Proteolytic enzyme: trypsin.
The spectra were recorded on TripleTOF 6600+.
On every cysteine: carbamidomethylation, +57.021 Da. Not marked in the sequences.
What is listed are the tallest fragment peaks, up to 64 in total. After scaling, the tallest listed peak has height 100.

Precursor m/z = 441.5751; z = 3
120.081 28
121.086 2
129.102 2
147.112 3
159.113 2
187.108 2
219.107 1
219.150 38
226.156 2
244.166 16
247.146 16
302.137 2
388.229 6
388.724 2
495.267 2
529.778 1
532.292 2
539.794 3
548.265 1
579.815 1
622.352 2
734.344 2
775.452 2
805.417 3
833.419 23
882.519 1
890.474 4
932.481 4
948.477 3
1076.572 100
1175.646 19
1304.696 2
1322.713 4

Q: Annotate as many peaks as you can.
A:
120.081	immonium F
129.102	y1-18
147.112	y1
159.113	VS-28 internal
187.108	VS internal
219.150	a2
226.156	y2-18
244.166	y2
247.146	b2
302.137	SVD internal
388.229	y6^2
495.267	y8^2
529.778	y9-18^2
532.292	ERFV internal
548.265	b5
579.815	y10-17^2
775.452	y6
805.417	a7
833.419	b7
890.474	y7
1076.572	y9
1175.646	y10
1322.713	precursor

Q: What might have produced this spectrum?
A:
1) FVSVDERFVPK	99%

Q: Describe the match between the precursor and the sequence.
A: By calculation the m/z is 441.5750, which means an error of +0.3 ppm.

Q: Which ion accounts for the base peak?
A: The signal at m/z 1076.572 corresponds to y9, namely the last 9 residues (SVDERFVPK), charge 1+.

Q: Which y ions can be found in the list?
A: y1, y2, y6, y7, y8, y9 and y10.

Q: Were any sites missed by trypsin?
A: Yes, 1; the enzyme did not cut after R7.